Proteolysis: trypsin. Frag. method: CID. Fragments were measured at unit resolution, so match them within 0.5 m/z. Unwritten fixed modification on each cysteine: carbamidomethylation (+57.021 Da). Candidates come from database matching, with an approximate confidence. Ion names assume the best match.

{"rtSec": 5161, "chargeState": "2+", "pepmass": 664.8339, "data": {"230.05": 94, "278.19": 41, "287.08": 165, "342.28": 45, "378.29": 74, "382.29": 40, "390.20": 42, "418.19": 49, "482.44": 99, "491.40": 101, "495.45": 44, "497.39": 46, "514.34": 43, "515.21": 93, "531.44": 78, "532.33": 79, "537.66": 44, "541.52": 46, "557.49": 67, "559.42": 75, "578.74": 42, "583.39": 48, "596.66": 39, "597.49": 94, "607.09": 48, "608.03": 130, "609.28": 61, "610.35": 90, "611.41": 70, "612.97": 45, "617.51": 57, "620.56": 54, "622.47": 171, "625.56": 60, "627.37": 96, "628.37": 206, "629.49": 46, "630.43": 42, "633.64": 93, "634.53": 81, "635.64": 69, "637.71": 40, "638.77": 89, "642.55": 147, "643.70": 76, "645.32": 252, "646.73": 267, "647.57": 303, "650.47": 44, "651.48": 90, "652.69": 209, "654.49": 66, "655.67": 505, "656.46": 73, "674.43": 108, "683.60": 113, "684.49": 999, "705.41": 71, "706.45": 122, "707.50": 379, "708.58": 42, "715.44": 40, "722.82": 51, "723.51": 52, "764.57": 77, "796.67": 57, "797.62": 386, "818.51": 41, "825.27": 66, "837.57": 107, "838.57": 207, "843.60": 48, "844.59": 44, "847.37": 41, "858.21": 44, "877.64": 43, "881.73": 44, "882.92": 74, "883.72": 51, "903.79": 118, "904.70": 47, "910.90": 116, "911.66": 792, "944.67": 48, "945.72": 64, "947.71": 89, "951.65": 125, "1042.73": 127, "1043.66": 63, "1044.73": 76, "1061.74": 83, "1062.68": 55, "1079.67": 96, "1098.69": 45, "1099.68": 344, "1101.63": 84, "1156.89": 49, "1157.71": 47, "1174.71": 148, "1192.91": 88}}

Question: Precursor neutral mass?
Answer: 1327.653 Da = 2 × (m/z − 1.00728).

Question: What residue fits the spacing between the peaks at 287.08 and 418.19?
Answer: Spacing 131.11 -> methionine (M), residue mass 131.04.

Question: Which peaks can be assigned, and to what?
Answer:
230.05 → b2
287.08 → b3
390.20 → a4
418.19 → b4
482.44 → y4
514.34 → b5-H2O
515.21 → b5-NH3
532.33 → b5
597.49 → y5
608.03 → y11²⁺
627.37 → b6-H2O
628.37 → b6-NH3
629.49 → b6-NH3 13C
645.32 → b6
655.67 → precursor-H2O²⁺
684.49 → y6
715.44 → b7-NH3
797.62 → y7
847.37 → b8
911.66 → y8
1042.73 → y9
1099.68 → y10
1174.71 → b11

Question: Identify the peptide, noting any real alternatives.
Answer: NDGMNISDTLIK(+8.01)
Match confidence: near certain